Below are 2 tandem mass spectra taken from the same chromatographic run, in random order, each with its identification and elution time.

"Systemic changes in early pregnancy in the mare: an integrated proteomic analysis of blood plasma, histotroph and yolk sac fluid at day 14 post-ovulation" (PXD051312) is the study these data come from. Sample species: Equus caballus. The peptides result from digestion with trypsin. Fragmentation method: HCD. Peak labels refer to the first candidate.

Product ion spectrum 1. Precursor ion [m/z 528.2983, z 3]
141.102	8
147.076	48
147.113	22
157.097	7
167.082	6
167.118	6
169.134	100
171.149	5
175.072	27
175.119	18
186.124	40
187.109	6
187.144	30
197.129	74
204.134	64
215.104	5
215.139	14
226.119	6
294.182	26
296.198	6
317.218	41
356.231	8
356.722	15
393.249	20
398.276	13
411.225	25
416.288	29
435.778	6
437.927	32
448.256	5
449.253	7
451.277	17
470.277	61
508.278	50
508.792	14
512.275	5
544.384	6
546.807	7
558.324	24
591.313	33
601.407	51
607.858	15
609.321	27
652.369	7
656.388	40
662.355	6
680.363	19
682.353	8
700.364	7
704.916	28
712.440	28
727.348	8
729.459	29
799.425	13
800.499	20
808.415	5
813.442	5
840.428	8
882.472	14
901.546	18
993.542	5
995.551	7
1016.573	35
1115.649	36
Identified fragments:
- y1, 147.113
- y2, 204.134
- y3, 317.218
- y4, 416.288
- y5, 544.384
- y6, 601.407
- y7, 729.459
- y8, 800.499
- y9, 901.546
- y9^2+, 451.277
- y10, 1016.573
- y10^2+, 508.792
- y11, 1115.649
- y11^2+, 558.324
- y12^2+, 607.858
- y13^2+, 656.388
- y13^3+, 437.927
- y14^2+, 704.916
- y14^3+, 470.277
- b2, 175.072
- y2-H2O, 186.124
- y2-NH3, 187.109
- y4-H2O, 398.276
- y7-NH3, 712.440
- y7-NH3^2+, 356.722
- a2, 147.076
- int. PV-CO, 169.134
- int. PV, 197.129
- int. VD, 215.104
- int. PPV, 294.182
- int. PVV, 296.198
- int. PPVV, 393.249
- int. PVVD, 411.225
- int. PPVVD, 508.278
- int. PVVDT, 512.275
- int. PPVVDT, 609.321
Sequence: SSPPVVDTAQGKVLGK (very high)
Recorded at 50.3 min

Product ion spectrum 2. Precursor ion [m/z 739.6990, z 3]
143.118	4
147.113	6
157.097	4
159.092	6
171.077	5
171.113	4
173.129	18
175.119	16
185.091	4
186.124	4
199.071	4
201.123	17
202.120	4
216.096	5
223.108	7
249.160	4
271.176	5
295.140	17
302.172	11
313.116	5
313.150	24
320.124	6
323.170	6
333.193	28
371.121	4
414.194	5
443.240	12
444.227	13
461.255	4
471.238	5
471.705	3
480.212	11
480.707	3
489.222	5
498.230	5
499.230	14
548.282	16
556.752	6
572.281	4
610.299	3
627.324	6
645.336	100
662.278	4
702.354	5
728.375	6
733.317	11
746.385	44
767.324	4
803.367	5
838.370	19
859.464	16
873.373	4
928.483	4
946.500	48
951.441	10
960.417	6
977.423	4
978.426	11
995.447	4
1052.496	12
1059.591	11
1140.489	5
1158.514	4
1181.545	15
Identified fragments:
- y1, 147.113
- y2, 333.193
- y3, 461.255
- y4, 548.282
- y5, 645.336
- y5^2+, 323.170
- y6, 746.385
- y7, 859.464
- y8, 946.500
- y9, 1059.591
- b2, 216.096
- b10, 995.447
- b10^2+, 498.230
- b11, 1158.514
- y3-H2O, 443.240
- y3-NH3, 444.227
- y5-H2O, 627.324
- y6-H2O, 728.375
- y8-H2O, 928.483
- b2-NH3, 199.071
- b3-H2O, 313.116
- b4-NH3, 371.121
- b6-NH3, 662.278
- b7-NH3, 733.317
- b8-H2O, 803.367
- b10-H2O, 977.423
- b10-NH3, 978.426
- b10-H2O^2+, 489.222
- b11-H2O, 1140.489
- int. PS-CO, 157.097
- int. LS-CO, 173.129
- int. PS, 185.091
- int. GK, 186.124
- int. LS, 201.123
- int. PSQ-H2O, 295.140
- int. SLT, 302.172
- int. PSQ, 313.150
- int. PSQW, 499.230
- Imm-W, 159.092
Sequence: QSN[+0.9840]GKYAASSYLSLTPSQWK (high)
Recorded at 81.3 min